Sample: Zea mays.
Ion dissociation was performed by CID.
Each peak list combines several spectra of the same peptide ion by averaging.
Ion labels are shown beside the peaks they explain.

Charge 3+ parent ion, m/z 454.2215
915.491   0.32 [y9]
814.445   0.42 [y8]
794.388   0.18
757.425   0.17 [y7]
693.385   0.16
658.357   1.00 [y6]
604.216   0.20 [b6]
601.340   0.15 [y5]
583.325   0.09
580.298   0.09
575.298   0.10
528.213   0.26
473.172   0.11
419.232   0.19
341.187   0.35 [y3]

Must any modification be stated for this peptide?
Yes - carbamidomethylation on C2.

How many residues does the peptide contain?
Number of residues: 13.

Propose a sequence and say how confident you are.
MC(cam)GPTGVGFLHGK
Estimated probability: 0.99
Other contenders: none